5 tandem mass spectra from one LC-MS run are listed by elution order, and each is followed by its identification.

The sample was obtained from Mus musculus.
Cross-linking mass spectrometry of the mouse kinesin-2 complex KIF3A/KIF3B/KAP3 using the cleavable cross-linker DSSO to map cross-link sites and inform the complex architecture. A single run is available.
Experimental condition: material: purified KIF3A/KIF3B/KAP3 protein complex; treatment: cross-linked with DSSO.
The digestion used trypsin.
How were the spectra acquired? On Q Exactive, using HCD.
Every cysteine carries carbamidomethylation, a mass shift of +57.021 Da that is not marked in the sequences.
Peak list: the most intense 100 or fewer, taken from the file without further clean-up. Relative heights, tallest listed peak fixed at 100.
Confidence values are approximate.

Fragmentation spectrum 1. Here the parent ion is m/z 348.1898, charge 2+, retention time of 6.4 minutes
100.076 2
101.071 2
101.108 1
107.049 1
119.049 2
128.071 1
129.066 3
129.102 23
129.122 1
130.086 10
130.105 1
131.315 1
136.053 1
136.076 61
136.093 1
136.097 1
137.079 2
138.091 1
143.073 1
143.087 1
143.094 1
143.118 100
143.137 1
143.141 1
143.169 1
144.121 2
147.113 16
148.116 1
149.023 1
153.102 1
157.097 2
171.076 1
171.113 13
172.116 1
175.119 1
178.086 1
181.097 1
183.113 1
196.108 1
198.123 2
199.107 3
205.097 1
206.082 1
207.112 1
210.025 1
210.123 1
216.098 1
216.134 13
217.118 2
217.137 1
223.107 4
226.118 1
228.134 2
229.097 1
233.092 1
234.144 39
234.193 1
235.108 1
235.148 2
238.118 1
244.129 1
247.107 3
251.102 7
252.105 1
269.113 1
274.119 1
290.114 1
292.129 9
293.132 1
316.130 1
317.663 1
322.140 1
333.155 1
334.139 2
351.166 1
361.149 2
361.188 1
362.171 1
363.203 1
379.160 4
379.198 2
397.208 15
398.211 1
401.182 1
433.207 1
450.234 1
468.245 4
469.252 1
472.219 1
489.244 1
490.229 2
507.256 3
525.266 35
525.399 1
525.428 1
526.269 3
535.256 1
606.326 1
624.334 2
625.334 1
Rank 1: AVGAYSK
Match confidence: 0.95
Not ruled out: none in contention
Interpreted peaks: a2 = 143.118; immonium Y = 136.076; y2 = 234.144; y5 = 525.266; y1-H2O = 129.102; y1 = 147.113; y3 = 397.208; b2 = 171.113; y2-H2O = 216.134; y1-NH3 = 130.086; GAY internal = 292.129; YS internal = 251.102; y4 = 468.245; YS-CO internal = 223.107; GAYS internal = 379.160; y5 isotope = 526.269; y5-H2O = 507.256; GA internal = 129.066; b3 = 228.134; y3-H2O = 379.198; immonium Y isotope = 137.079; GA-CO internal = 101.071; y6 = 624.334; VG internal = 157.097; y2-NH3 = 217.118; y2 isotope = 235.148; AY-CO internal = 207.112; immonium K = 101.108; YS-H2O internal = 233.092; y3 isotope = 398.211; AY internal = 235.108; AYS internal = 322.140; y4-H2O = 450.234; y1-H2O isotope = 130.105; b2-H2O = 153.102; y1 isotope = 148.116; GAY internal isotope = 293.132; y2-H2O isotope = 217.137; b2 isotope = 172.116; YS internal isotope = 252.105; y4 isotope = 469.252; y6-H2O = 606.326; y6 isotope = 625.334; b3-H2O = 210.123

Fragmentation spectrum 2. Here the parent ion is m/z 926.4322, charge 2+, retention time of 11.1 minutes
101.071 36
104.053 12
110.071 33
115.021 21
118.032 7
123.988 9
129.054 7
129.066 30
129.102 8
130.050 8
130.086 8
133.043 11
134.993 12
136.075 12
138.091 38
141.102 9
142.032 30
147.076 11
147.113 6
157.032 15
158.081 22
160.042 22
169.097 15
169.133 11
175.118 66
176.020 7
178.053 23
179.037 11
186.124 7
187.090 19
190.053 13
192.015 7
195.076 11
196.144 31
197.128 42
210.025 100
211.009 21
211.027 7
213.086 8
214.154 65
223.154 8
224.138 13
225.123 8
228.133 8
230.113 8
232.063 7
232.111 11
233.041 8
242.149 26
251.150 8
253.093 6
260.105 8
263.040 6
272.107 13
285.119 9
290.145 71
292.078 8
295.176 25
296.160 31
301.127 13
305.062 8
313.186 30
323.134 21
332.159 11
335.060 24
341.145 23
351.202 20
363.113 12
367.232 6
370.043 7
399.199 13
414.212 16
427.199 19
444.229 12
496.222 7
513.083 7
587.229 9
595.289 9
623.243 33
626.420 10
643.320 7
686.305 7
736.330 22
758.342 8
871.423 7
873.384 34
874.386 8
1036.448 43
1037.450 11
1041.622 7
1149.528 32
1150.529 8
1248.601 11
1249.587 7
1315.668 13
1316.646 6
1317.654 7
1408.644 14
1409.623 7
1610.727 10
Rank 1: QIAMCVLYHISMDDR
Match confidence: 0.99
Not ruled out: none in contention
Interpreted peaks: y2 = 290.145; y1 = 175.118; a2 = 214.154; y8 = 1036.448; a1 = 101.071; y7 = 873.384; immonium H = 110.071; y5 = 623.243; y9 = 1149.528; b3-NH3 = 296.160; b3 = 313.186; b2 = 242.149; b3-H2O = 295.176; y6 = 736.330; b4-NH3 = 427.199; LYH internal = 414.212; y11 = 1408.644; YH internal = 301.127; b2-H2O = 224.138; AMC internal = 363.113; b4 = 444.229; immonium Y = 136.075; immonium M = 104.053; immonium C(cam) = 133.043; y10 = 1248.601; y8 isotope = 1037.450; CV-CO internal = 232.111; b5-NH3 = 587.229; CV internal = 260.105; MC internal = 292.078; y7 isotope = 874.386; HI-CO internal = 223.154; HI internal = 251.150; y9 isotope = 1150.529; b2-NH3 = 225.123; b6-NH3 = 686.305; b11 isotope = 1317.654; b11 = 1316.646

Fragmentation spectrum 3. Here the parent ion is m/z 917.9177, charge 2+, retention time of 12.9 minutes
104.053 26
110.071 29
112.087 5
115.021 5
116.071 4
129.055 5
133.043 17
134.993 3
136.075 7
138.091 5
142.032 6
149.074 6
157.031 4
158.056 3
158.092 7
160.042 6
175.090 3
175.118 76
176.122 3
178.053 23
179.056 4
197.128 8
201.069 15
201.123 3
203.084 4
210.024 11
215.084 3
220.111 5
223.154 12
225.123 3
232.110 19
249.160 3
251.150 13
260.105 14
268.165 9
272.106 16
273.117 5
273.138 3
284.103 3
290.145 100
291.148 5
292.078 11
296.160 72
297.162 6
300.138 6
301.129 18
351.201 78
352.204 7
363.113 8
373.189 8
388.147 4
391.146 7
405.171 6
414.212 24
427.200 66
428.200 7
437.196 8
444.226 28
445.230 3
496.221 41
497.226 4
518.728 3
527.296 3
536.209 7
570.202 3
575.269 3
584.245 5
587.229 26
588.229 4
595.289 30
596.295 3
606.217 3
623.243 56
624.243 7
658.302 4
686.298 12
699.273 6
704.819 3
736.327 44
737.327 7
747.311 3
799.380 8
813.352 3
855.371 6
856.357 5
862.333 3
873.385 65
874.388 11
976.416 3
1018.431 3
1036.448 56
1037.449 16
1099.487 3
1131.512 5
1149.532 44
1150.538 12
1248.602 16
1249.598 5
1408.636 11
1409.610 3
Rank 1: [Gln->pyro-Glu]-QIAMCVLYHISMDDR
Match confidence: 0.99
Not ruled out: none in contention
Interpreted peaks: y2 = 290.145; y1 = 175.118; b3 = 296.160; b4 = 427.200; y7 = 873.385; y8 = 1036.448; y5 = 623.243; y9 = 1149.532; y6 = 736.327; immonium H = 110.071; immonium M = 104.053; b5 = 587.229; LYH internal = 414.212; CV-CO internal = 232.110; YH internal = 301.129; immonium C(cam) = 133.043; y8 isotope = 1037.449; y10 = 1248.602; CV internal = 260.105; HI internal = 251.150; y9 isotope = 1150.538; b6 = 686.298; HI-CO internal = 223.154; y11 = 1408.636; y7 isotope = 874.388; MC internal = 292.078; a3 = 268.165; AMC internal = 363.113; y7++ = 437.196; a2 = 197.128; CVL internal = 373.189; b7 = 799.380; y4 = 536.209; immonium Y = 136.075; y1-NH3 = 158.092; MCV internal = 391.146; y5 isotope = 624.243; b4 isotope = 428.200; y6 isotope = 737.327; y3 = 405.171; b3 isotope = 297.162; y7-H2O = 855.371; y10 isotope = 1249.598; y2 isotope = 291.148; y7-NH3 = 856.357; immonium R-NH3 = 112.087; y2-NH3 = 273.117; y9-H2O = 1131.512; AM internal = 203.084; a6 = 658.302; y3-NH3 = 388.147; b5 isotope = 588.229; AM-CO internal = 175.090; y8-H2O = 1018.431; y9++ = 575.269; y1 isotope = 176.122; b2 = 225.123; b5-NH3 = 570.202; LYHI internal = 527.296; y11++ = 704.819; y5-NH3 = 606.217; y8++ = 518.728; IS internal = 201.123

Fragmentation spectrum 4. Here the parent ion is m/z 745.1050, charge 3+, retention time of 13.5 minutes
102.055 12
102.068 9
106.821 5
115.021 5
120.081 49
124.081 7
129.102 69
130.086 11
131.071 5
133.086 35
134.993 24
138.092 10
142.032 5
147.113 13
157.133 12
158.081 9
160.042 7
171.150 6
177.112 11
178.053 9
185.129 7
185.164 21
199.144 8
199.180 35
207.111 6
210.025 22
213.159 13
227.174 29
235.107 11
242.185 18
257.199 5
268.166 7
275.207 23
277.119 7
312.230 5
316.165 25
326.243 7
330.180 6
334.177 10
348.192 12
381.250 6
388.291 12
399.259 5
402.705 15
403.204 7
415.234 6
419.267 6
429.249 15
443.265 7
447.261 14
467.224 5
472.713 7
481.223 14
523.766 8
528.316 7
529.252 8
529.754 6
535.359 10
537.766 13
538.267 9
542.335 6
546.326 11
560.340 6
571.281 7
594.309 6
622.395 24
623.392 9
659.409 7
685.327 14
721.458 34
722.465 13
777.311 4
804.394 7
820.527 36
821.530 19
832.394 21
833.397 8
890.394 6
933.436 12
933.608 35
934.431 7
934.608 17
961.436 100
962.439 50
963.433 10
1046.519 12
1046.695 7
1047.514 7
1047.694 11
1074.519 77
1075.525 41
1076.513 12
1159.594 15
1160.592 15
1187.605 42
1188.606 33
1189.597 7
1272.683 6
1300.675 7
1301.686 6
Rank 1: ALDRDNFELLILVVSFLKK
Match confidence: 0.99
Not ruled out: none in contention
Interpreted peaks: b8 = 961.436; b9 = 1074.519; y1-H2O = 129.102; b8 isotope = 962.439; immonium F = 120.081; b10 = 1187.605; b9 isotope = 1075.525; y7 = 820.527; y8 = 933.608; LL-CO internal = 199.180; y6 = 721.458; b10 isotope = 1188.606; LL internal = 227.174; VSF-H2O internal = 316.165; y5 = 622.395; y2 = 275.207; LV-CO internal = 185.164; b7 = 832.394; y7 isotope = 821.530; LK internal = 242.185; y8 isotope = 934.608; VSFL internal = 447.261; b8++ = 481.223; b6 = 685.327; LV internal = 213.159; y1 = 147.113; y6 isotope = 722.465; b9++ = 537.766; SFL internal = 348.192; a8 = 933.436; a9 = 1046.519; y3 = 388.291; immonium E = 102.055; a2 = 157.133; y1-NH3 = 130.086; SF internal = 235.107; y4 = 535.359; VSF internal = 334.177; b9++ isotope = 538.267; b9-NH3++ = 529.252; b7 isotope = 833.397; VV internal = 199.144; y9 = 1046.695; a7 = 804.394; b8-NH3++ = 472.713; a9 isotope = 1047.514; b5 = 571.281; b2 = 185.129; FE internal = 277.119; ILV internal = 326.243; b11 = 1300.675; VV-CO internal = 171.150; SFL-H2O internal = 330.180; b10++ = 594.309; b11 isotope = 1301.686; b9-NH3++ isotope = 529.754; SF-CO internal = 207.111; LVVS internal = 399.259; LVV internal = 312.230; y2-H2O = 257.199

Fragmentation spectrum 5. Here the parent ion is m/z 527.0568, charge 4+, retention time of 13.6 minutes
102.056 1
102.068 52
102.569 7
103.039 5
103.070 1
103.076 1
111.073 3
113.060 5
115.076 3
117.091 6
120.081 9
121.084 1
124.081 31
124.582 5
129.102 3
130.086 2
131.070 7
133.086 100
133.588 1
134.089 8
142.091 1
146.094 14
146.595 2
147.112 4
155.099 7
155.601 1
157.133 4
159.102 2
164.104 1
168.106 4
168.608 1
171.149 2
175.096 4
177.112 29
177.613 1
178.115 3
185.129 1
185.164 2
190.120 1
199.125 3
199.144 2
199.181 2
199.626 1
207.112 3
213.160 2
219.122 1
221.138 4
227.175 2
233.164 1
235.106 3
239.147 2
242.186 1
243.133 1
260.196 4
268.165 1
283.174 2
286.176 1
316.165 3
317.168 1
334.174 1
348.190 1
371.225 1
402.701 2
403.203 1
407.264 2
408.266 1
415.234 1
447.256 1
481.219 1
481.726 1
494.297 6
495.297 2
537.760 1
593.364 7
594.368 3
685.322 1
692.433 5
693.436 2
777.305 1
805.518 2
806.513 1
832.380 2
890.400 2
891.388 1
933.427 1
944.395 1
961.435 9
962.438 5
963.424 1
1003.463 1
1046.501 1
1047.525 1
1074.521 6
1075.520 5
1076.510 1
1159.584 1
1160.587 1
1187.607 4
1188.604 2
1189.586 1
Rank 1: ALDRDNFELLILVVSFLK
Match confidence: 0.99
Not ruled out: none in contention
Interpreted peaks: immonium F = 120.081; b8 = 961.435; y5 = 593.364; b9 = 1074.521; y4 = 494.297; b9 isotope = 1075.520; b8 isotope = 962.438; y6 = 692.433; b10 = 1187.607; y1 = 147.112; a2 = 157.133; y2 = 260.196; y1-H2O = 129.102; y5 isotope = 594.368; y7 = 805.518; b10 isotope = 1188.604; y6 isotope = 693.436; y1-NH3 = 130.086; y4 isotope = 495.297; y3 = 407.264; immonium E = 102.056; b6 = 685.322; b2 = 185.129; b8++ = 481.219; immonium F isotope = 121.084; b9++ = 537.760; y3 isotope = 408.266; y2-H2O = 242.186